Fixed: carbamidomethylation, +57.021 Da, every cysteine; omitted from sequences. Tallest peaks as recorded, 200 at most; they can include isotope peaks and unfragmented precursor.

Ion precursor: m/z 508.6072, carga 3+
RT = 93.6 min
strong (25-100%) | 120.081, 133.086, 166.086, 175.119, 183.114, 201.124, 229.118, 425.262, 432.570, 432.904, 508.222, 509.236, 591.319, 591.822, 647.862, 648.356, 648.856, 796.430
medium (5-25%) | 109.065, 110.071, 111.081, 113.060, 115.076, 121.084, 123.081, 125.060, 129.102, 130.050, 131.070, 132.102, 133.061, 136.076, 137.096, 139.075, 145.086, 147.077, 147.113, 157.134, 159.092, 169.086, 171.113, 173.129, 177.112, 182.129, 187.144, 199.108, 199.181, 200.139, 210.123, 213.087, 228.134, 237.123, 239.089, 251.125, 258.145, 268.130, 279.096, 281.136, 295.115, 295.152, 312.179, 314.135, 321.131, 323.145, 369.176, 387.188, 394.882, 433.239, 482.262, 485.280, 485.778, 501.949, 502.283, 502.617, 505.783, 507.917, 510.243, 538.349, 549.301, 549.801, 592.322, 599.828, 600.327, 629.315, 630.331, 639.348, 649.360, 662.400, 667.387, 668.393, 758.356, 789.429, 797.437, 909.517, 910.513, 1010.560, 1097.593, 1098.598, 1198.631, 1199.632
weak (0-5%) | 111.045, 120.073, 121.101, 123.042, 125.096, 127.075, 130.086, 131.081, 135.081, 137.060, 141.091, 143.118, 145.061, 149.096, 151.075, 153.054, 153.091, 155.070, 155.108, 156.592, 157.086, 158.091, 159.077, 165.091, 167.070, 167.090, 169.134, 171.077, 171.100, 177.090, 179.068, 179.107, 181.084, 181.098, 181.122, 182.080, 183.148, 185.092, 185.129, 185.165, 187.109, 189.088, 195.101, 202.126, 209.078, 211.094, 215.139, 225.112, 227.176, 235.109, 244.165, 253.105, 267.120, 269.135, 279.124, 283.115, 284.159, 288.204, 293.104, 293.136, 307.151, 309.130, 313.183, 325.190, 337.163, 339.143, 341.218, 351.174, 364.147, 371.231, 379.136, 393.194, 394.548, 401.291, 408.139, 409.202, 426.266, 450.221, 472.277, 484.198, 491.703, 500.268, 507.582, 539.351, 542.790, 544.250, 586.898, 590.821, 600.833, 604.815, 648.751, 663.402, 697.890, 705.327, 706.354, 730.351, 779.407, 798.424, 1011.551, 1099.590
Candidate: IDPTSTLEEILHR
Certainty: 99%
Lower-ranked matches: none
Elemental formula: C66H110N18O23
Calculated mass: 1522.7991 Da
Precursor error: +0.4 ppm
Share of listed intensity explained: 38%
Backbone bonds with an ion: 11 of 12
Residues the ladder does not order: I1-D2
Ions assigned: a2+ (201.12); y11++ (648.36); b2+ (229.12); y1+ (175.12); y11++ iso1 (648.86); y10-NH3++ (591.32); y3+ (425.26); y11+++ iso1 (432.90); y11+++ (432.57); y6+ (796.43); y10-NH3++ iso1 (591.82); y9+ (1097.59); y5+ (667.39); y4+ (538.35); y7+ (909.52); y2+ (312.18); y9+ iso1 (1098.60); y10++ (599.83); y9++ (549.30); y11++ iso2 (649.36); y6+ iso1 (797.44); y8+ (1010.56); y9++ iso1 (549.80); y10++ iso1 (600.33); y8++ (505.78); y10+ (1198.63); internal-PTST (387.19); y7+ iso1 (910.51); y2-NH3+ (295.15); y5+ iso1 (668.39); y11+++ iso2 (433.24); imm. H (110.07); y11-H2O++ (639.35); y10-NH3++ iso2 (592.32); internal-DPT (314.14); internal-PTSTLE (629.32); y10+ iso1 (1199.63); y3+ iso1 (426.27); a2+ iso1 (202.13); b4-H2O+ (409.20); internal-PTSTL (500.27); y4+ iso1 (539.35); y5-H2O++ (325.19); y2++ (156.59); y1-NH3+ (158.09); y6-NH3+ (779.41); y10-H2O++ (590.82); y2+ iso1 (313.18); y10++ iso2 (600.83)

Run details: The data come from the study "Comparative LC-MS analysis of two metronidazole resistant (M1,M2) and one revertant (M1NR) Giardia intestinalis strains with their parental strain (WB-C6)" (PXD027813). The sample was taken from Giardia lamblia ATCC 50803. Recorded for this sample: material: trophozoite cells; medium: TYI-S-33; strain: WB-C6; genotype: parental, metronidazole sensitive. The enzyme used for digestion was trypsin. Spectra were acquired by HCD fragmentation; the instrument was Q Exactive Plus.